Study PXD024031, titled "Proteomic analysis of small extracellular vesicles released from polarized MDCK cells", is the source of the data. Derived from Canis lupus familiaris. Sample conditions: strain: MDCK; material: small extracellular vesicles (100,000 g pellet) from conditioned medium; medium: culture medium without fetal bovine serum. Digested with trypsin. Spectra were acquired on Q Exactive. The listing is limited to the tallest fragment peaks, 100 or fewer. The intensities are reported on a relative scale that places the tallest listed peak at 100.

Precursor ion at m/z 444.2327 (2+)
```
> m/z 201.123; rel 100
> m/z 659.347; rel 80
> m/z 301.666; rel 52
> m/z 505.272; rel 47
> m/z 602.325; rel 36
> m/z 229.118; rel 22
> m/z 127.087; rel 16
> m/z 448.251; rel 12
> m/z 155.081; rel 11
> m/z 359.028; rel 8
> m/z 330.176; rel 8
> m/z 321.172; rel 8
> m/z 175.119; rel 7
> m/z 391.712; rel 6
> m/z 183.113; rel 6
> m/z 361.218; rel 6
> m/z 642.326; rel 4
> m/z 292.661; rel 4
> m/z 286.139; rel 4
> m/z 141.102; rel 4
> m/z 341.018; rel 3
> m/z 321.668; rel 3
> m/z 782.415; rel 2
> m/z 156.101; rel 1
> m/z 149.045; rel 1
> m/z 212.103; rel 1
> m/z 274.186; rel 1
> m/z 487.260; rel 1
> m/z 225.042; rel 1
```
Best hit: DLGPGSSVR - very high, 99%
Modified residues: none; Formula: C36H62N12O14; Precursor mass error: +0.0 ppm; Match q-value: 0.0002; Order not shown by the fragments: D1-L2
Interpreted peaks:
127.087 → internal GP-28
155.081 → internal GP
175.119 → y1
201.123 → a2
212.103 → internal GPG
229.118 → b2
274.186 → y2
286.139 → b3
292.661 → y6-18(2+)
301.666 → y6(2+)
321.172 → y7-18(2+)
330.176 → y7(2+)
361.218 → y3
448.251 → y4
487.260 → y5-18
505.272 → y5
602.325 → y6
642.326 → y7-17
659.347 → y7